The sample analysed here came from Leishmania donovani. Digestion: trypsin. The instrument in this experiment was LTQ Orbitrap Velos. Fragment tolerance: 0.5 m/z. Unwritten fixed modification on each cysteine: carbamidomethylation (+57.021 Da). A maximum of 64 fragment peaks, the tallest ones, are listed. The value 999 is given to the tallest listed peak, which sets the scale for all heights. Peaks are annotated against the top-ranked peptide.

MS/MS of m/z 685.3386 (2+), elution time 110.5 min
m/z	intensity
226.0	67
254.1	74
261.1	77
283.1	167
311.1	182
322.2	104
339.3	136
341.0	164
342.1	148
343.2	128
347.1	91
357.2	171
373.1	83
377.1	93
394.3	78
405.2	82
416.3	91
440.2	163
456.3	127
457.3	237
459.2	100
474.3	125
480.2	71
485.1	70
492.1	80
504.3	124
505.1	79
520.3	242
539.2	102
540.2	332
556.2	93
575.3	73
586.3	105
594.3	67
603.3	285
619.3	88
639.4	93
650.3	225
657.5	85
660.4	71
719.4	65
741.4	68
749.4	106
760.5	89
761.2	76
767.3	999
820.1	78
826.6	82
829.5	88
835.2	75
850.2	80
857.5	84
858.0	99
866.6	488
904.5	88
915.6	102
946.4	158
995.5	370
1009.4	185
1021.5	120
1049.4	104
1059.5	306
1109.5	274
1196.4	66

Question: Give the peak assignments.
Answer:
  377.1 y(3) +MAR
  540.2 y(4) +Y
  767.3 y(6) +VQ
  866.6 y(7) +V
  995.5 y(8) +E
  1109.5 y(9) +N
  261.1 b(2) +YP
  504.3 b(4) +NE
  603.3 b(5) +V
  357.2 b(3)-H2O
  586.3 b(5)-NH3
  347.1 a(3)
  575.3 a(5)

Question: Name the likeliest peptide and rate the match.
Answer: YPNEVVQYMAR
Conf.: high, 99%

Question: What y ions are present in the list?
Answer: y3, y4, y6, y7, y8 and y9.

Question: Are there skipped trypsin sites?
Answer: The peptide contains none.